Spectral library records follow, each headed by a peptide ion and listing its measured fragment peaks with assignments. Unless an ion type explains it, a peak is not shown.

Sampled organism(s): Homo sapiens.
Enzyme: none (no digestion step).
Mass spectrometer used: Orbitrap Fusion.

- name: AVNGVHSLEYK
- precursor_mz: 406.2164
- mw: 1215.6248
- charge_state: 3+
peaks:
productMz: 776.394 | relInt: 499 | ion: y6
productMz: 758.382 | relInt: 138 | ion: y6-H2O
productMz: 639.335 | relInt: 368 | ion: y5
productMz: 552.304 | relInt: 154 | ion: y4
productMz: 467.225 | relInt: 336 | ion: HSLE internal
productMz: 421.208 | relInt: 170 | ion: y3-H2O
productMz: 408.199 | relInt: 69 | ion: NGVH internal
productMz: 338.182 | relInt: 65 | ion: HSL internal
productMz: 330.167 | relInt: 116 | ion: SLE internal
productMz: 320.172 | relInt: 68 | ion: y5²⁺
productMz: 310.176 | relInt: 476 | ion: y2
productMz: 271.140 | relInt: 148 | ion: VNG internal
productMz: 225.098 | relInt: 227 | ion: HS internal
productMz: 201.124 | relInt: 108 | ion: SL internal
productMz: 173.128 | relInt: 96 | ion: SL-CO internal
productMz: 172.072 | relInt: 284 | ion: NG internal
productMz: 171.113 | relInt: 116 | ion: b2
productMz: 147.113 | relInt: 344 | ion: y1
productMz: 144.077 | relInt: 101 | ion: NG-CO internal
productMz: 143.118 | relInt: 1000 | ion: a2
productMz: 136.076 | relInt: 429 | ion: Y immonium
productMz: 130.086 | relInt: 324 | ion: y1-NH3
productMz: 129.102 | relInt: 559 | ion: y1-H2O
productMz: 110.071 | relInt: 669 | ion: H immonium
productMz: 102.055 | relInt: 93 | ion: E immonium
//
Certainty: 0.99

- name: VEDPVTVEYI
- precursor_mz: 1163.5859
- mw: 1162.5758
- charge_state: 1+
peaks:
productMz: 851.411 | relInt: 103 | ion: b8-H2O
productMz: 740.388 | relInt: 116 | ion: b7
productMz: 722.373 | relInt: 244 | ion: b7-H2O
productMz: 641.315 | relInt: 407 | ion: b6
productMz: 623.306 | relInt: 486 | ion: b6-H2O
productMz: 540.267 | relInt: 110 | ion: b5
productMz: 526.288 | relInt: 284 | ion: PVTVE internal
productMz: 512.273 | relInt: 127 | ion: a5
productMz: 441.198 | relInt: 242 | ion: b4
productMz: 413.204 | relInt: 232 | ion: a4
productMz: 397.247 | relInt: 357 | ion: PVTV internal
productMz: 344.145 | relInt: 513 | ion: b3
productMz: 330.167 | relInt: 294 | ion: TVE internal
productMz: 312.156 | relInt: 269 | ion: DPV internal
productMz: 298.176 | relInt: 509 | ion: PVT internal
productMz: 280.166 | relInt: 1000 | ion: PVT-H2O internal
productMz: 201.124 | relInt: 329 | ion: a2
//
Certainty: 0.99